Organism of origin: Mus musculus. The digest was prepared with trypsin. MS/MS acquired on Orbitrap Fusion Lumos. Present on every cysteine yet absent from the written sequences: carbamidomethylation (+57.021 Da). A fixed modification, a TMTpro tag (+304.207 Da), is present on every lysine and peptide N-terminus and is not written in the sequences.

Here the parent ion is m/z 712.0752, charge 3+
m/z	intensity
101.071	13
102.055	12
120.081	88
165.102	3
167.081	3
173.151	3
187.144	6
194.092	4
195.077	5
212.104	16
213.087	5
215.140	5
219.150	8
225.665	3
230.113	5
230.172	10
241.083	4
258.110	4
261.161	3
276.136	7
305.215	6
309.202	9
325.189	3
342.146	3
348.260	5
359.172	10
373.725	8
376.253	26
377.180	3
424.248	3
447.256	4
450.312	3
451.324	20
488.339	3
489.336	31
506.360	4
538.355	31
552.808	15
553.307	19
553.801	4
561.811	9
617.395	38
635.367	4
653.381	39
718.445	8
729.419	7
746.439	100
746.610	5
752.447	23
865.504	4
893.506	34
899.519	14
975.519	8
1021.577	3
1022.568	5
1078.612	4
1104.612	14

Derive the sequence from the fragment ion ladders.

The 3+ precursor at m/z 712.0752 corresponds to a neutral mass of 2133.204 Da.

The y series goes from the C-terminus, and its starting value is water plus a proton (19.018):
y1 451.324: +432.306 = K(+304.21)
y2 538.355: +87.031 = S
y3 653.381: +115.026 = D
y4 752.447: +99.066 = V
y5 899.519: +147.072 = F
Last y ion to MH+: 1234.69 = an unassigned stretch

The b series is read from the N-terminus and starts from a proton (1.007):
b1 376.253: +375.246 = A with the terminal +304.21
b2 489.336: +113.083 = L/I
b3 617.395: +128.059 = Q
b4 746.439: +129.044 = E
b5 893.506: +147.067 = F

b 893.506 plus y 899.519 differs from the neutral mass plus two protons by 342.19 = a mass that would fit R + W

These singly charged ions give only part of the sequence: ALQEF[gap 342.19]FVDSK. L = Leu or Ile.

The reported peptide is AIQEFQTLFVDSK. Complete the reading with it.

The gap of 342.19 is QTL, calculated 342.190.
Its calculated mass is 2133.197 Da, and the precursor gives 2133.204.

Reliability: 99%
Matched peaks: 746.439 [b(4)+], 120.081 [imm(F)], 653.381 [y(3)+], 617.395 [b(3)+], 893.506 [b(5)+], 538.355 [y(2)+], 489.336 [b(2)+], 376.253 [b(1)+], 752.447 [y(4)+], 451.324 [y(1)+], 212.104 [int(QT-H2O)], 899.519 [y(5)+], 1104.612 [b(7)-H2O+], 101.071 [imm(Q)], 102.055 [imm(E)], 359.172 [int(FQT-H2O)], 718.445 [a(4)+], 276.136 [int(FQ)], 729.419 [b(4)-NH3+], 305.215 [whole tag], 187.144 [int(TL-CO)], 348.260 [a(1)+], 230.113 [int(QT)], 215.140 [int(TL)], 635.367 [y(3)-H2O+], 258.110 [int(QE)], 377.180 [int(FQT)], 261.161 [int(LF)]